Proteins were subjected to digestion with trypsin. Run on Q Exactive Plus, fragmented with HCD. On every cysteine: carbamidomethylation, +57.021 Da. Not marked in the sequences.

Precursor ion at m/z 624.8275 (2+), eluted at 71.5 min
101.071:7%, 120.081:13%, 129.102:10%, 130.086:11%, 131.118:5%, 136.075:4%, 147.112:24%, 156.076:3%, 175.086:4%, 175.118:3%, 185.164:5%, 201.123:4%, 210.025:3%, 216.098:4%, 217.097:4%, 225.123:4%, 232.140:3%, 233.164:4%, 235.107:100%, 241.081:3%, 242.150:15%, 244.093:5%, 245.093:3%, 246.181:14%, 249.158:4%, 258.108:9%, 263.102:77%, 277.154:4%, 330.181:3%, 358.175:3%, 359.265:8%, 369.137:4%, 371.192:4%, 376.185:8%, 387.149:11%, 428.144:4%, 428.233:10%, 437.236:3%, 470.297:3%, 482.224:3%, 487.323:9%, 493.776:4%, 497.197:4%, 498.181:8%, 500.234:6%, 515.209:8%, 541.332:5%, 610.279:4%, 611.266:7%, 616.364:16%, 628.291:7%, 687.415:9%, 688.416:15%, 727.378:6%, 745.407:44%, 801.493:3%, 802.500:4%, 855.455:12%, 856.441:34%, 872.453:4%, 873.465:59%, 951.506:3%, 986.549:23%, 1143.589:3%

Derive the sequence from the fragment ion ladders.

The precursor's neutral mass is 1247.640 Da, given m/z 624.8275 and charge 2+.

From the C-terminus, the y series, with water plus one proton (19.018) as its origin:
y1 147.112: +128.094 = K
y2 246.181: +99.069 = V
y3 359.265: +113.084 = L/I
y4 487.323: +128.058 = Q
y5 616.364: +129.041 = E
y6 745.407: +129.043 = E
y7 873.465: +128.058 = Q
y8 986.549: +113.084 = L/I
Gap between the last y ion and the whole peptide (MH+): 262.10 = a gap (could be D + F, or M + M, in either order)

b ladder (N-terminus first), start = proton (1.007):
b2 263.102: +262.095 = a gap (could be D + F, or M + M, in either order)
b3 376.185: +113.083 = L/I

Result: <262.095>LQEEQLVK, incomplete where a mass is shown. Mass does not tell L from I, so L stands for either.

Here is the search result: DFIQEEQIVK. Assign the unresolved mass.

DF accounts for the 262.095 gap (calc. 262.095).
Peptide mass: 1247.640 Da (calculated).

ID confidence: 0.99
Fragment assignments:
Imm-Q	101.071
Imm-F	120.081
y1-18	129.102
y1-17	130.086
y1	147.112
a2	235.107
int. IQ	242.150
b2-18	245.093
y2	246.181
int. QE	258.108
b2	263.102
b3-18	358.175
y3	359.265
int. QEE-18	369.137
int. IQE	371.192
b3	376.185
int. QEE	387.149
y7-18(2+)	428.233
y7(2+)	437.236
y4-17	470.297
y4	487.323
y8(2+)	493.776
int. IQEE	500.234
int. QEEQ	515.209
y5	616.364
y6	745.407
y7-18	855.455
y7-17	856.441
y7	873.465
y8	986.549